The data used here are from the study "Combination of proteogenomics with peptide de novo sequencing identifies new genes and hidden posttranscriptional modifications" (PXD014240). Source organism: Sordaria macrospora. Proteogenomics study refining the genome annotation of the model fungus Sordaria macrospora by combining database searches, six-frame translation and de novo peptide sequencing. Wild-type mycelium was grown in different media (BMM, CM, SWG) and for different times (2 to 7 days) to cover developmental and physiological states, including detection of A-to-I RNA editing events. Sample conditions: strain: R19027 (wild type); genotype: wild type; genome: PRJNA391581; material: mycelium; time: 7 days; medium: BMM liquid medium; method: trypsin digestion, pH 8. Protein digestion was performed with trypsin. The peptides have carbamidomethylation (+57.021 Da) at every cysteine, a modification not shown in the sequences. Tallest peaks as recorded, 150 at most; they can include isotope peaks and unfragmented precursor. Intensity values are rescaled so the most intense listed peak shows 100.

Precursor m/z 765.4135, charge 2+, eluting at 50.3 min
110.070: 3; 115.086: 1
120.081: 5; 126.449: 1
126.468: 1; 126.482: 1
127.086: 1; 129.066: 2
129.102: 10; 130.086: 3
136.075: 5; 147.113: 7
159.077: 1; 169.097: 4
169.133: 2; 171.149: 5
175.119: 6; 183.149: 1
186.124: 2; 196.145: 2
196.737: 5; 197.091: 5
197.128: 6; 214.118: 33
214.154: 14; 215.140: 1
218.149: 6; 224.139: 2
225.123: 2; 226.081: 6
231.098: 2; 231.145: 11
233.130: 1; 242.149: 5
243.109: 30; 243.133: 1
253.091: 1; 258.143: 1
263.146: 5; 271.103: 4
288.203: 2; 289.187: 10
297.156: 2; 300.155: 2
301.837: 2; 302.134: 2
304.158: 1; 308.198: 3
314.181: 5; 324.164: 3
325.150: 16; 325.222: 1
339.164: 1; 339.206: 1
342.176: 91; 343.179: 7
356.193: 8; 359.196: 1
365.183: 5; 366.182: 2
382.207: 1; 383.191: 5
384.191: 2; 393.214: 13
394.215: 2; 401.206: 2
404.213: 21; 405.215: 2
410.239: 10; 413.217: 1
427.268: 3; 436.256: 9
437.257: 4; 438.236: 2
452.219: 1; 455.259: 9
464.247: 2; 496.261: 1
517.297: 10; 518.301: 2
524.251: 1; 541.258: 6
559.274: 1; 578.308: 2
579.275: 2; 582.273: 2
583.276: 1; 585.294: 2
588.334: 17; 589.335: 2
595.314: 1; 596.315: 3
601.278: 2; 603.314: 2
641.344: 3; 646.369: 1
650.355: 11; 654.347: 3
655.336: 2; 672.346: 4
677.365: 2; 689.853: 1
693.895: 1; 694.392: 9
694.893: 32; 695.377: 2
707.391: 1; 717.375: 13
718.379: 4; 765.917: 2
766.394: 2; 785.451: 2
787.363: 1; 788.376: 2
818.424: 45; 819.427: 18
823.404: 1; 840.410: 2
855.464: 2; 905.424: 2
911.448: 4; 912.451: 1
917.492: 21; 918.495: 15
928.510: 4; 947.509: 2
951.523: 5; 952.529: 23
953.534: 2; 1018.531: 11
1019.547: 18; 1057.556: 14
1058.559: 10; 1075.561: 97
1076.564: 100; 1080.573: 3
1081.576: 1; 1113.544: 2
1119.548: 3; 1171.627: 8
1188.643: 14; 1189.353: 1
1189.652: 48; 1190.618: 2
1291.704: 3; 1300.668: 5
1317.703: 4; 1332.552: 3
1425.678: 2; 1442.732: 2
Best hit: VNQIGTVTEAIDAAK
Chance of being right: 0.99
Mods: none
Mass error: +1.8 ppm
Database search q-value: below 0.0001
Source protein: Enolase (SMACR_06842, A0A8S8ZMS1)
Organism: Sordaria macrospora
Order taken from the database: V1-N2
Peaks accounted for: y1-H2O at 129.102 | y1-NH3 at 130.086 | y1 at 147.113 | int. GT at 159.077 | a2 at 186.124 | b2-NH3 at 197.091 | b2 at 214.118 | int. QI-CO at 214.154 | y2 at 218.149 | int. TE at 231.098 | int. QI at 242.149 | int. NQ at 243.109 | int. GTV at 258.143 | y3 at 289.187 | int. AID at 300.155 | int. TEA at 302.134 | a3 at 314.181 | b3-H2O at 324.164 | b3-NH3 at 325.150 | b3 at 342.176 | b3 isotope at 343.179 | int. NQI at 356.193 | y8-NH3++ at 401.206 | y4 at 404.213 | y4 isotope at 405.215 | a4 at 427.268 | b4-NH3 at 438.236 | b4 at 455.259 | y5 at 517.297 | y5 isotope at 518.301 | y6 at 588.334 | y6 isotope at 589.335 | b6-H2O at 595.314 | b7-H2O at 694.392 | b7-NH3 at 695.377 | y7 at 717.375 | y7 isotope at 718.379 | y8 at 818.424 | y8 isotope at 819.427 | y9 at 917.492 | y9 isotope at 918.495 | y10 at 1018.531 | y11-H2O at 1057.556 | y11-H2O isotope at 1058.559 | y11 at 1075.561 | y11 isotope at 1076.564 | y12-NH3 at 1171.627 | y12 at 1188.643